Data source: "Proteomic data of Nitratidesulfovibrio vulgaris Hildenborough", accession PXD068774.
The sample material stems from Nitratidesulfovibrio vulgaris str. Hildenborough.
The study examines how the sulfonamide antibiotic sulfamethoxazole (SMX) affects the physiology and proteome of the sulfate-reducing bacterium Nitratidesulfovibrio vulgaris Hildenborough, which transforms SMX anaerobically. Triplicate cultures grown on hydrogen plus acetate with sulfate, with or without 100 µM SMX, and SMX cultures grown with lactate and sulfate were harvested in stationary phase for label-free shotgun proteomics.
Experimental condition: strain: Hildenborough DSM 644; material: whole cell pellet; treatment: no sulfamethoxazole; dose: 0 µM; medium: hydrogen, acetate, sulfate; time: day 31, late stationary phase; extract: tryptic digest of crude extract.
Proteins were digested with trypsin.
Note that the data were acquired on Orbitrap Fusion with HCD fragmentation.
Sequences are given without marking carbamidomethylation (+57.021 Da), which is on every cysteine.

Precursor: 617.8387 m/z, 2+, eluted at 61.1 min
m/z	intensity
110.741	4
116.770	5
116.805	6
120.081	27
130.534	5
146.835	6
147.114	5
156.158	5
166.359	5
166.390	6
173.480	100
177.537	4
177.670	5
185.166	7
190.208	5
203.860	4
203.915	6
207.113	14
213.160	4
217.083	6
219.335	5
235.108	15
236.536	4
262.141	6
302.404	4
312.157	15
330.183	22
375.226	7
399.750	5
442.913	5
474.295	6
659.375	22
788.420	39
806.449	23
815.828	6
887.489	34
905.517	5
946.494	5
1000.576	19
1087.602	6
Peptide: FSLVEGQVLDK
Est. probability: 99%
Alternatives: none found
PTMs: none | Elemental formula: C56H91N13O18 | Monoisotopic mass: 1233.6605 Da | Mass error: +1.9 ppm | Backbone bonds with an ion: 9 of 10 | Measured neutral mass: 1233.663 Da | Residues the ladder does not order: G6-Q7
Peak assignments:
y7+	788.420
y8+	887.489
imm F	120.081
b3-H2O+	330.183
y6+	659.375
y9+	1000.576
b2+	235.108
a2+	207.113
internal LV-CO	185.166
y3+	375.226
y10+	1087.602
y2+	262.141
y4+	474.295
y1+	147.114
internal LV	213.160